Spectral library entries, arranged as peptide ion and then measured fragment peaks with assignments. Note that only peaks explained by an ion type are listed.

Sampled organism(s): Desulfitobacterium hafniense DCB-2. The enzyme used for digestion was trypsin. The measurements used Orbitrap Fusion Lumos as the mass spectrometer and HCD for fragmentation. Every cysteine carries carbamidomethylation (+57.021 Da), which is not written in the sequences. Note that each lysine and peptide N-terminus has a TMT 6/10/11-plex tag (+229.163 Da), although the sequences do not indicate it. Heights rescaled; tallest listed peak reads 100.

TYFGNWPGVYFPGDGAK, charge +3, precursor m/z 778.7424
(120.082) 20 [immonium F] | (136.077) 35 [immonium Y]
(155.083) 40 [internal PG] | (159.093) 70 [immonium W]
(230.172) 63 [cleaved tag] | (254.152) 34 [internal PGV]
(331.221) 20 [b1] | (376.279) 33 [y1]
(447.317) 13 [y2] | (494.286) 30 [b2]
(504.339) 71 [y3] | (619.367) 16 [y4]
(641.355) 18 [b3] | (676.389) 38 [y5]
(698.378) 26 [b4] | (773.442) 86 [y6]
(784.426) 23 [a5] | (812.422) 100 [b5]
(920.512) 9 [y7] | (970.507) 41 [a6]
(998.502) 53 [b6] | (1152.576) 19 [b8]
(1153.578) 23 [b8 isotope]
Reliability: 0.99

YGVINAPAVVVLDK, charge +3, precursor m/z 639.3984
(141.104) 12 [internal AP-CO] | (169.099) 31 [internal AP]
(171.151) 9 [internal VV-CO] | (199.146) 5 [internal VV]
(228.136) 7 [internal IN] | (230.172) 24 [cleaved tag]
(240.136) 5 [internal APA] | (268.168) 18 [internal PAV]
(367.237) 5 [internal PAVV] | (376.280) 57 [y1]
(393.238) 4 [b1] | (450.261) 10 [b2]
(491.308) 59 [y2] | (521.334) 11 [a3]
(549.329) 49 [b3] | (604.393) 66 [y3]
(662.414) 36 [b4] | (703.462) 48 [y4]
(748.462) 4 [a5] | (776.457) 75 [b5]
(802.531) 25 [y5] | (819.500) 12 [a6]
(830.470) 4 [b6-NH3] | (847.495) 100 [b6]
(901.600) 6 [y6] | (944.549) 3 [b7]
(987.591) 7 [a8] | (998.559) 4 [b8-NH3]
(1015.586) 44 [b8] | (1114.655) 14 [b9]
(1213.723) 3 [b10]
Reliability: 0.99